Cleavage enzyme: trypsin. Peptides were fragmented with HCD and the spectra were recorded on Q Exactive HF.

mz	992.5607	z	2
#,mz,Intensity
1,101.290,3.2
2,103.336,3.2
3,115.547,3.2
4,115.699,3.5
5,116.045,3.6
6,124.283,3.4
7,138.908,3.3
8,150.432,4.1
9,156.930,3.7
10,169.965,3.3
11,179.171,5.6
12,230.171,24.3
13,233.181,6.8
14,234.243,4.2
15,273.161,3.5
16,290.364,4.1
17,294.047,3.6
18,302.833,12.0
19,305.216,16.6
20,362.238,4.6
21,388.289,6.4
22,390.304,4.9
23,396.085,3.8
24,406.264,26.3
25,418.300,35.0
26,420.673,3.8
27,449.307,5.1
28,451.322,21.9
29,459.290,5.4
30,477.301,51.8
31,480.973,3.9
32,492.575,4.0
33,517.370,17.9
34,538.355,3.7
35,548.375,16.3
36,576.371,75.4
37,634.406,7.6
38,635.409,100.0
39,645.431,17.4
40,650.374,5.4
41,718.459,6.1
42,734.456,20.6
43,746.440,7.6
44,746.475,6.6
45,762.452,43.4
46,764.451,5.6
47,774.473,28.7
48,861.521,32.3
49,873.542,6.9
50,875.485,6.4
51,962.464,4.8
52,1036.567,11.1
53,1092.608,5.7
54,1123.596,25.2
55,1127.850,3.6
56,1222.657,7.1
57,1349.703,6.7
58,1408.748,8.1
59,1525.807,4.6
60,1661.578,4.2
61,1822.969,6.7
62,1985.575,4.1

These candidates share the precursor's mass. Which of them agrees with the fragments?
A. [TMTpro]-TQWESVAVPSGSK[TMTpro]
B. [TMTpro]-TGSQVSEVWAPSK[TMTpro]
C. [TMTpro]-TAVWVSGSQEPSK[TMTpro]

[TMTpro]-TAVWVSGSQEPSK[TMTpro], listed as C. Matches (b and y ions) = 3 for A, 5 for B and 15 for C.

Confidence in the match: confident, 99%
Annotation: 305.22: cleaved tag; 406.26: b1+; 449.31: a2+; 451.32: y1+; 459.29: b2-H2O+; 477.30: b2+; 538.36: y2+; 548.38: a3+; 576.37: b3+; 635.41: y3+; 734.46: a4+; 746.44: y4-H2O+; 762.45: b4+; 764.45: y4+; 861.52: b5+; 875.49: y5-NH3+; 1036.57: y7+; 1092.61: b8+; 1123.60: y8+; 1222.66: y9+; 1349.70: b10+; 1408.75: y10+